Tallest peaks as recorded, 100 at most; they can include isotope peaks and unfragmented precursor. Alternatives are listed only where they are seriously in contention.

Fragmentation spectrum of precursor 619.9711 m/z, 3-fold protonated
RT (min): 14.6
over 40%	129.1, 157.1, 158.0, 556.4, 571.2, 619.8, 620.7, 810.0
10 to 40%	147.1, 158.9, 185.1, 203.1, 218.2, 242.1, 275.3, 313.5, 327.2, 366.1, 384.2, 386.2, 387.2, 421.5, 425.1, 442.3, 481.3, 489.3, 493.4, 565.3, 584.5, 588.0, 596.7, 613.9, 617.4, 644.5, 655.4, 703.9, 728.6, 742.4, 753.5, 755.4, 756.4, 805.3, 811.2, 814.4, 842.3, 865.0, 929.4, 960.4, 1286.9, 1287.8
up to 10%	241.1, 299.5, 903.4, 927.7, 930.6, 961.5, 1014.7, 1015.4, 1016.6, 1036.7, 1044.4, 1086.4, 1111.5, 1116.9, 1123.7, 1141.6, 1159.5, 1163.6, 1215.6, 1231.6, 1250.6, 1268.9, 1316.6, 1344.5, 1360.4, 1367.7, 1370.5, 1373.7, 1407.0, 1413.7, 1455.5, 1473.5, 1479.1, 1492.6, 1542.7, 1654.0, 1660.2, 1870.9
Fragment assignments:
y1+ 147.1
y2+ 218.2
y4+ 386.2
y6+ 571.2
y8+ 814.4
b4+ 442.3
b7+ 755.4
b8+ 842.3
b10+ 1044.4
b11+ 1159.5
b12++ 644.5
b13+ 1344.5
y1-H2O+ 129.1
y11-NH3+ 1086.4
y12-NH3+ 1215.6
b11-H2O+ 1141.6
a13+ 1316.6
y9+ or b9+ 929.4
precursor-H2O+++ 613.9
Suggested sequence: TLRAPSESSDDQGQPAAK
Chance of being right: 0.99
Next best: none close
Mods: none; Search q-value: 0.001; Protein: Protein turtle homolog B (Igsf9b, E9PZ19); Residues: 789-806; Neutral mass: 1856.891 Da

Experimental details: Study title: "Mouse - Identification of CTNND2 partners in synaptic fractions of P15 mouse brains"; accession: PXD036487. The sample was prepared from Mus musculus. Conditions of this sample: strain: Swiss; material: brain synaptic membrane fraction; time: postnatal day 15. Digest: trypsin. Note that the data were acquired on Orbitrap Fusion with HCD fragmentation. Low-resolution MS/MS; allow 0.5 m/z on fragment masses.